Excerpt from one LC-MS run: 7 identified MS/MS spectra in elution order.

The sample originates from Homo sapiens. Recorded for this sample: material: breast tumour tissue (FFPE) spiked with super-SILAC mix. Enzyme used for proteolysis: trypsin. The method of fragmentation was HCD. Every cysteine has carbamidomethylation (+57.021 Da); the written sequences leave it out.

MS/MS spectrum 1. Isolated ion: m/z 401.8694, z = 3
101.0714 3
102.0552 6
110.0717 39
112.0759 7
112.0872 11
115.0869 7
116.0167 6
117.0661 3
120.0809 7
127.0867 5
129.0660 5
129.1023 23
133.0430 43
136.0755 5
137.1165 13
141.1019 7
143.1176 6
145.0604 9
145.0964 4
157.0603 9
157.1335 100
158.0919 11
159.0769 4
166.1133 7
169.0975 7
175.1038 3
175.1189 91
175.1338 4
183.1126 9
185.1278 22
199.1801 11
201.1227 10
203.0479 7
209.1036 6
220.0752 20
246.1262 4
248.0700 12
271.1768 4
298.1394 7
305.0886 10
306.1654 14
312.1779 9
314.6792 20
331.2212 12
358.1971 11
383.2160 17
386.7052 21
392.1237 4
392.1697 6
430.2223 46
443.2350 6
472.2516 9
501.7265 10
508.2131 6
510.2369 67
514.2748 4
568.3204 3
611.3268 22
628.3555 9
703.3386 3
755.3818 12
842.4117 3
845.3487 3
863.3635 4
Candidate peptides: {"ALCSGSPAERR": 0.99}
Error: +3.1 ppm
Species: Homo sapiens
Neutral mass: 1202.586 Da
Annotation: 102.0552 imm(E), 112.0872 imm(R-NH3), 117.0661 int(SG-CO), 133.0430 imm(C(cam)), 141.1019 int(PA-CO), 145.0604 int(SG), 157.1335 a2, 158.0919 y1-NH3, 166.1133 y2^2, 169.0975 int(PA), 175.1189 y1, 185.1278 b2, 220.0752 int(CS-CO), 248.0700 int(CS), 298.1394 int(PAE), 305.0886 int(CSG), 306.1654 y5-NH3^2, 314.6792 y5^2, 331.2212 y2, 358.1971 y6^2, 386.7052 y7^2, 392.1237 int(CSGS), 430.2223 y8^2, 443.2350 y3-NH3, 501.7265 y9-NH3^2, 510.2369 y9^2, 514.2748 y4-NH3, 611.3268 y5-NH3, 628.3555 y5, 755.3818 y7-NH3, 842.4117 y8-NH3

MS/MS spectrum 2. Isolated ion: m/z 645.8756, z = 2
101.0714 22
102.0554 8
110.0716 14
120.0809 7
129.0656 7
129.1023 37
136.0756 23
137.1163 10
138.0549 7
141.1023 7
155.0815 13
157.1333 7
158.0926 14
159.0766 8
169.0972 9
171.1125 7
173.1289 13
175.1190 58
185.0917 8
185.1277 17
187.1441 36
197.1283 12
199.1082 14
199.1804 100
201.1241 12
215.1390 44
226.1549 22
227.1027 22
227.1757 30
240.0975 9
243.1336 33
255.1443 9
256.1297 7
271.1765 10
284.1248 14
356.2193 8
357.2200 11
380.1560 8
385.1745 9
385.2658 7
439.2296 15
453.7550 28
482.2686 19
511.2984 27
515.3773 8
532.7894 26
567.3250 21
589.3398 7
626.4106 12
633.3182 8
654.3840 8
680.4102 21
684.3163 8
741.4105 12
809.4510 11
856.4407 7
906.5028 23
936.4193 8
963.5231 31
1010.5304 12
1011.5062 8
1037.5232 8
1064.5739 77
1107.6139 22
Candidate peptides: {"IITGPEIKYTR": 0.99}
Error: +1.8 ppm
Species: Homo sapiens
Neutral mass: 1289.737 Da
Annotation: 102.0554 imm(E), 136.0756 imm(Y), 155.0815 int(GP), 158.0926 y1-NH3, 159.0766 int(TG), 175.1190 y1, 187.1441 int(IT-CO), 197.1283 int(IT-H2O), 199.1082 int(PE-CO), 199.1804 a2, 215.1390 int(IT), 227.1027 int(PE), 227.1757 b2, 243.1336 int(EI), 256.1297 int(TGP), 284.1248 int(GPE), 385.1745 int(TGPE), 439.2296 y3, 453.7550 y7^2, 482.2686 y8^2, 532.7894 y9^2, 567.3250 y4, 680.4102 y5, 809.4510 y6, 906.5028 y7, 963.5231 y8, 1064.5739 y9

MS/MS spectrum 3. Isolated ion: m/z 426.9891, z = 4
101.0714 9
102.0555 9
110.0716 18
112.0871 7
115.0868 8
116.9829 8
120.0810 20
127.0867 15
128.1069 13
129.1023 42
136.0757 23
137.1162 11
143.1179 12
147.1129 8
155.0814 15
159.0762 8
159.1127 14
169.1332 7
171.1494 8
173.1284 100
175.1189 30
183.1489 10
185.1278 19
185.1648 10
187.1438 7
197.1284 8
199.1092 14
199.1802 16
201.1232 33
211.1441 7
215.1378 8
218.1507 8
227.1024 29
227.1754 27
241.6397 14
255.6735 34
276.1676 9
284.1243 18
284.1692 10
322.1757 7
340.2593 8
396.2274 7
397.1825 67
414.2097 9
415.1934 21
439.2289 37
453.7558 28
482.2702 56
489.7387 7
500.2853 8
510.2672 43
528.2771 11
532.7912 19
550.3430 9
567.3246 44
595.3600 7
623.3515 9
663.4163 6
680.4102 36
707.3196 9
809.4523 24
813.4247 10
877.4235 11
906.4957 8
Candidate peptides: {"EERIITGPEIKYTR": 0.99}
Error: +3.9 ppm
Species: Homo sapiens
Neutral mass: 1703.927 Da
Annotation: 102.0555 a1, 112.0871 imm(R-NH3), 127.0867 int(GP-CO), 136.0757 imm(Y), 155.0814 int(GP), 159.0762 int(TG), 175.1189 y1, 187.1438 int(IT-CO), 197.1284 int(IT-H2O), 199.1092 int(PE-CO), 199.1802 int(II-CO), 215.1378 int(IT), 227.1024 int(PE), 227.1754 int(II), 276.1676 y2, 284.1243 int(GPE), 284.1692 y4^2, 396.2274 y6-H2O^2, 397.1825 b3-H2O, 415.1934 b3, 439.2289 y3, 453.7558 y7^2, 482.2702 y8^2, 500.2853 a4, 510.2672 b4-H2O, 528.2771 b4, 532.7912 y9^2, 567.3246 y4, 623.3515 b5-H2O, 680.4102 y5, 809.4523 y6, 906.4957 y7

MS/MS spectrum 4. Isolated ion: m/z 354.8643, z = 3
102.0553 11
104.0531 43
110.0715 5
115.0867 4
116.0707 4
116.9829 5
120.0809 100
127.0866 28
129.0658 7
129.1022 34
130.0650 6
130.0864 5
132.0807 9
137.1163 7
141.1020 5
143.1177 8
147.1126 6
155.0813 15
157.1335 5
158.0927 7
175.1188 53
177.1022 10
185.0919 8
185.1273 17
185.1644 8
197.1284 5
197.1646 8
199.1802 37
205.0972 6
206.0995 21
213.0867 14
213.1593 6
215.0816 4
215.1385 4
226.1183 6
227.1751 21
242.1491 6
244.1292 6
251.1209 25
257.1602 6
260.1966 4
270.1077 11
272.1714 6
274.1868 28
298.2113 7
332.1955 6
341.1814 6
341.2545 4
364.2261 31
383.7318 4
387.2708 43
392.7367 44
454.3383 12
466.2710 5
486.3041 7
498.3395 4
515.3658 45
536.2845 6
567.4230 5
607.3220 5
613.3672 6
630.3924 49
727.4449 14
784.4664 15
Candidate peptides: {"MFGPDKLVR": 0.99}
Error: +1.8 ppm
Species: Homo sapiens
Neutral mass: 1061.571 Da
Annotation: 104.0531 imm(M), 120.0809 imm(F), 127.0866 int(GP-CO), 155.0813 int(GP), 158.0927 y1-NH3, 175.1188 y1, 177.1022 int(FG-CO), 185.0919 int(PD-CO), 185.1644 int(LV-CO), 205.0972 int(FG), 213.0867 int(PD), 213.1593 int(LV), 244.1292 int(DK), 251.1209 a2, 257.1602 y2-NH3, 270.1077 int(GPD), 274.1868 y2, 341.1814 int(PDK), 341.2545 int(KLV), 364.2261 y6^2, 383.7318 y7-H2O^2, 387.2708 y3, 392.7367 y7^2, 466.2710 y8^2, 498.3395 y4-NH3, 515.3658 y4, 613.3672 y5-NH3, 630.3924 y5, 727.4449 y6, 784.4664 y7

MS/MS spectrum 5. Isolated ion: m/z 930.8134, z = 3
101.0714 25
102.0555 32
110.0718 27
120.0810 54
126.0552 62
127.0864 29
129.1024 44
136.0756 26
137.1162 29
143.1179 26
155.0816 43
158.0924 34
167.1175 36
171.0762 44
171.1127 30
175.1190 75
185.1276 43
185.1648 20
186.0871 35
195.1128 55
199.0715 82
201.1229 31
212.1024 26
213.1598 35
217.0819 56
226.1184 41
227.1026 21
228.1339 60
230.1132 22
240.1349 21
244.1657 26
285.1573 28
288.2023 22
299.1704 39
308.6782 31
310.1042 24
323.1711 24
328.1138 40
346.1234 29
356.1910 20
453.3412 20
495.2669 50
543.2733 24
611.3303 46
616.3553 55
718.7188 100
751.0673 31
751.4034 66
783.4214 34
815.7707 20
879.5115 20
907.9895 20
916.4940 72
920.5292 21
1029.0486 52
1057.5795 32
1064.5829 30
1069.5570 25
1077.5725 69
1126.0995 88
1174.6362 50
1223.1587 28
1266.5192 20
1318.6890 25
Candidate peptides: {"[Acetyl]-SSEPPPPPQPPTHQASVGLLDTPRSR": 0.90}
Error: +3.1 ppm
Species: Homo sapiens
Neutral mass: 2789.418 Da
Annotation: 101.0714 imm(Q), 102.0555 a1, 110.0718 imm(H), 158.0924 y1-NH3, 175.1190 y1, 199.0715 b2-H2O, 217.0819 b2, 308.6782 y5^2, 323.1711 int(PPQ), 328.1138 b3-H2O, 346.1234 b3, 616.3553 y5, 815.7707 y23^3, 907.9895 y17-NH3^2, 916.4940 y17^2, 1029.0486 y19^2, 1077.5725 y20^2, 1126.0995 y21^2, 1174.6362 y22^2, 1223.1587 y23^2

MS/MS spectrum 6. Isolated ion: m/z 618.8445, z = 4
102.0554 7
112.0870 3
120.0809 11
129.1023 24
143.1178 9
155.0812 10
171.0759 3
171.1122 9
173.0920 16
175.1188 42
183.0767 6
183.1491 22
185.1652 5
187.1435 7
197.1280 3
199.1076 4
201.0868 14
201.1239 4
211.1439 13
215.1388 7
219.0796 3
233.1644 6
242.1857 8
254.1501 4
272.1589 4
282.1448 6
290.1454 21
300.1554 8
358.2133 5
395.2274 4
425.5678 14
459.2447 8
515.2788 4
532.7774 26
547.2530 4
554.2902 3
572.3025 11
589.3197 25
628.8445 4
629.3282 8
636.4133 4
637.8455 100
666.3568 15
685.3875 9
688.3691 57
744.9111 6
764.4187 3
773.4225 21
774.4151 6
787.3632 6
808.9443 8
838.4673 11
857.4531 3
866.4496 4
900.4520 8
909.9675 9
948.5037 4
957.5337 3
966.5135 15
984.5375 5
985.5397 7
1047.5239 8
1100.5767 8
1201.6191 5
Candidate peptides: {"EAVLKLSDAGITPLFLTRQEDR": 0.99}
Error: +4.2 ppm
Species: Homo sapiens
Neutral mass: 2471.349 Da
Annotation: 102.0554 a1, 112.0870 imm(R-NH3), 120.0809 imm(F), 143.1178 int(AV-CO), 171.1122 int(AV), 173.0920 a2, 175.1188 y1, 183.0767 b2-H2O, 183.1491 int(PL-CO), 187.1435 int(IT-CO), 197.1280 int(IT-H2O), 199.1076 int(TP), 201.0868 b2, 201.1239 int(LS), 211.1439 int(PL), 215.1388 int(IT), 242.1857 int(LK), 272.1589 a3, 282.1448 b3-H2O, 290.1454 y2, 300.1554 b3, 358.2133 int(PLF), 395.2274 b4-H2O, 425.5678 y10^3, 459.2447 y7^2, 532.7774 y8^2, 589.3197 y9^2, 628.8445 y10-H2O^2, 629.3282 y10-NH3^2, 636.4133 b6-H2O, 637.8455 y10^2, 685.3875 b19^3, 688.3691 y11^2, 744.9111 y12^2, 764.4187 y13-H2O^2, 773.4225 y13^2, 787.3632 y6-NH3, 808.9443 y14^2, 838.4673 b8-H2O, 857.4531 y15-H2O^2, 866.4496 y15^2, 900.4520 y7-NH3, 909.9675 y16^2, 966.5135 y17^2, 984.5375 b10, 1047.5239 y8-NH3

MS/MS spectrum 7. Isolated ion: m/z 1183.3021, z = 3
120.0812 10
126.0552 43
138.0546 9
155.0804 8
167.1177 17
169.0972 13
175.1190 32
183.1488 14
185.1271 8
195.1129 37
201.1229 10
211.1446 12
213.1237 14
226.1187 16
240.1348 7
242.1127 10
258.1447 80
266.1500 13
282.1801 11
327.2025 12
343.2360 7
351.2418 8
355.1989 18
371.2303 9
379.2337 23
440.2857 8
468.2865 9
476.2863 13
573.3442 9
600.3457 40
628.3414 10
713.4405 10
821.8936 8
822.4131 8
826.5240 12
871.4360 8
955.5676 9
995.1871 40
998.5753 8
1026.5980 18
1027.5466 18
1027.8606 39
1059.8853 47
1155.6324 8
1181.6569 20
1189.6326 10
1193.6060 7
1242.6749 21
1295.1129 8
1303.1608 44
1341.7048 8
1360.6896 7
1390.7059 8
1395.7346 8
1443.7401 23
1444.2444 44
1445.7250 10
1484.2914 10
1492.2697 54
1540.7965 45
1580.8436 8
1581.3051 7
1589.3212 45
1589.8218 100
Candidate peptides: {"SGLLPPPPALPPRPCPSQSEQVSEAELLPQLSR": 0.90}
Error: +9.6 ppm
Species: Homo sapiens
Neutral mass: 3546.884 Da
Annotation: 175.1190 y1, 240.1348 b3-H2O, 258.1447 b3, 266.1500 int(PPA), 282.1801 int(PAL), 343.2360 a4, 371.2303 b4, 379.2337 int(PPAL), 440.2857 a5, 468.2865 b5, 476.2863 int(PPPAL), 573.3442 int(PPPPAL), 600.3457 y5, 713.4405 y6, 826.5240 y7, 955.5676 y8, 1026.5980 y9, 1155.6324 y10, 1242.6749 y11, 1303.1608 y23^2, 1443.7401 y26^2, 1444.2444 y26^2 iso1, 1492.2697 y27^2, 1540.7965 y28^2, 1580.8436 y14-H2O, 1589.3212 y29^2, 1589.8218 y29^2 iso1